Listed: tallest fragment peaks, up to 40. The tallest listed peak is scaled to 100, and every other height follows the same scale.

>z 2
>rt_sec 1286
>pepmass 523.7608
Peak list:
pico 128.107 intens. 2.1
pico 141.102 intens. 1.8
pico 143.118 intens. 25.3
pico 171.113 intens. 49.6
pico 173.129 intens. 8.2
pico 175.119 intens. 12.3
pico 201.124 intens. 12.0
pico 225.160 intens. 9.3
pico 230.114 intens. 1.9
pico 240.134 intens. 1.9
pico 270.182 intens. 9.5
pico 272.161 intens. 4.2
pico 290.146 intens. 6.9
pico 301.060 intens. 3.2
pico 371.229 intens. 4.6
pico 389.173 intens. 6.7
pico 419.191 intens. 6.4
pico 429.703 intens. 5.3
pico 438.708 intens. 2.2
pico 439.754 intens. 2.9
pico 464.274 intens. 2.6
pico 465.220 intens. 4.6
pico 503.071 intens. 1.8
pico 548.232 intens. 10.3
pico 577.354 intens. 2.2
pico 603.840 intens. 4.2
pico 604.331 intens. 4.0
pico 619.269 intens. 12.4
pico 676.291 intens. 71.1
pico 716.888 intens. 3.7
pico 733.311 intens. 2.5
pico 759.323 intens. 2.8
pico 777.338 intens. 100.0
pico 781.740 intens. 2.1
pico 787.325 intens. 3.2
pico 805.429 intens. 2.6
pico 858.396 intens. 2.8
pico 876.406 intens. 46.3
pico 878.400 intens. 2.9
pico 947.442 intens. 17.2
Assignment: VAVTGAEEDR (prob. 0.99)
Modifications: none; Elemental formula: C42H71N13O18; Monoisotopic mass: 1045.5040 Da; Share of listed intensity explained: 89%; Bond coverage: 9 of 9; From protein: NSFL1 cofactor p47 (NSFL1C, Q9UNZ2); Protein positions: 13-22; Precursor neutral mass: 1045.507 Da
Identified fragments:
* 175.119 = y1 +R
* 290.146 = y2 +D
* 419.191 = y3 +E
* 548.232 = y4 +E
* 619.269 = y5 +A
* 676.291 = y6 +G
* 777.338 = y7 +T
* 389.173 = y7++
* 876.406 = y8 +V
* 438.708 = y8++
* 947.442 = y9 +A
* 171.113 = b2 +VA
* 270.182 = b3 +V
* 371.229 = b4 +T
* 759.323 = y7-H2O
* 858.396 = y8-H2O
* 429.703 = y8-H2O++
* 465.220 = y9-H2O++
* 143.118 = a2
* 173.129 = int. VT-CO
* 201.124 = int. VT
* 230.114 = int. TGA
* 272.161 = int. AVT

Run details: Species: Homo sapiens. Fragmentation was carried out by HCD.